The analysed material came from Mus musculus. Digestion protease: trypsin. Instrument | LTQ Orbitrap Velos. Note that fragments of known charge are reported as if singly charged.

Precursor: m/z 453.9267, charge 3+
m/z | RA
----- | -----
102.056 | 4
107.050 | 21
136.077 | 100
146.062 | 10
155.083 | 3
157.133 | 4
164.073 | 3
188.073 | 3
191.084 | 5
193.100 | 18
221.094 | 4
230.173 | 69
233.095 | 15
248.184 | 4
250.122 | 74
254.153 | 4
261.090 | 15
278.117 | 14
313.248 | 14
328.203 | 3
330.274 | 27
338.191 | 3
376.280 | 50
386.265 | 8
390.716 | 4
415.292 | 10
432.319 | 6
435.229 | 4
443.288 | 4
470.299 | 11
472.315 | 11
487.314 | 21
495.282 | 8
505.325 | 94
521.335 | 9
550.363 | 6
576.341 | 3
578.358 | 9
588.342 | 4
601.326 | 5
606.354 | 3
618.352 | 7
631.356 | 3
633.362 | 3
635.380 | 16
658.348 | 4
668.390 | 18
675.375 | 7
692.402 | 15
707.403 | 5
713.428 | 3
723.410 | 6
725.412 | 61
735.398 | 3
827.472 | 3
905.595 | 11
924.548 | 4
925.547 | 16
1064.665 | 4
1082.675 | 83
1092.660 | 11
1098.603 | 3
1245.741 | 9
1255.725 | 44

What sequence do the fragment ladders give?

The neutral mass calculated from the precursor m/z 453.9267 and charge 3+ is 1358.758 Da.

y series read C-terminus first; origin at water plus a proton (19.018):
y1 376.280: +357.262 = K(+229.16)
y2 505.325: +129.045 = E
y3 668.390: +163.065 = Y
y4 725.412: +57.022 = G
y5 1082.675: +357.263 = K(+229.16)
y6 1245.741: +163.066 = Y
Final y -> MH+: 114.02 = N

For the b series, read from the N-terminus and start from a proton (1.007):
b2 278.117: +277.110 = a gap, perhaps N + Y
b3 635.380: +357.263 = K(+229.16)
b4 692.402: +57.022 = G
Interval from the last b ion to the full peptide (MH+ less H2O): 649.35 = a gap, not read here

NYK(tmt)GYEK(tmt) is the matched peptide, and its calculated mass is 1358.760 Da.

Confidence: 99%
Matched peaks: y(1) at 376.280; y(2) at 505.325; y(3) at 668.390; y(4) at 725.412; y(5) at 1082.675; y(6) at 1245.741; b(2) at 278.117; b(3) at 635.380; b(4) at 692.402; y(2)-H2O at 487.314; y(4)-H2O at 707.403; y(5)-H2O at 1064.665; b(2)-NH3 at 261.090; b(3)-NH3 at 618.352; b(4)-NH3 at 675.375; b(4)-NH3++ at 338.191; a(2) at 250.122; internal-GY-CO at 193.100; internal-GY at 221.094; internal-K(tmt)G at 415.292; internal-YK(tmt) at 521.335; internal-YK(tmt)G at 578.358; imm. E at 102.056; imm. Y at 136.077; tag ion at 230.173